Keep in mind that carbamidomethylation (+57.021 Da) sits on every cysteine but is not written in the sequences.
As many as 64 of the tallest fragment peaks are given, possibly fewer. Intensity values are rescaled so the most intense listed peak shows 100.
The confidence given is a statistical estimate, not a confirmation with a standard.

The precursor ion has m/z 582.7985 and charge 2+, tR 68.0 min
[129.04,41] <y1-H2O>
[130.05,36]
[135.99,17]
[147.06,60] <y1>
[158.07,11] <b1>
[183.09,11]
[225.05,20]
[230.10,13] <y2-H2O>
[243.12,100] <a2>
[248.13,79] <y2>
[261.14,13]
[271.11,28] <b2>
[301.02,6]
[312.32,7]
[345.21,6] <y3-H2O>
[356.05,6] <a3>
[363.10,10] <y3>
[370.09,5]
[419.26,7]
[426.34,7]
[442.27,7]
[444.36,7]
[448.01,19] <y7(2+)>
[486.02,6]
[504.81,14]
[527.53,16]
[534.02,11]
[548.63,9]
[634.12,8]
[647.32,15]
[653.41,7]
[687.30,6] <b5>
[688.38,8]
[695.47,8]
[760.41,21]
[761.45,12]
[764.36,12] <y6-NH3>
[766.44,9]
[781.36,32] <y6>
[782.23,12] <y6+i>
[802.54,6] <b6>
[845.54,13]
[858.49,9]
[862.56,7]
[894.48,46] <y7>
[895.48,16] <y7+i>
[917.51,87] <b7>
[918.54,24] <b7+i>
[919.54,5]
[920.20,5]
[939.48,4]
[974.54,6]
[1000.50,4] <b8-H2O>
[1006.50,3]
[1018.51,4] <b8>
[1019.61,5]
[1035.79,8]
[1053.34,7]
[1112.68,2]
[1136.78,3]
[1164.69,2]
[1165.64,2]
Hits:
1. [+42.0106]-DLLFRDDTK	leaning, 80%
Neutral mass: 1163.582 Da

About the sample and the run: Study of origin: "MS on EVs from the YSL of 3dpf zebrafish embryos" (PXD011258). Species: Danio rerio. Embryos dissociated with collagenase I; exosomes isolated from supernatant by ultracentrifugation; GFP-trap enrichment; nanoLC C18 100 min gradient on Orbitrap Fusion, HCD with ion trap MS2. Cleavage enzyme: trypsin. Acquisition details: instrument LTQ Orbitrap, fragmentation HCD. Fragment m/z values are accurate only to about 0.5.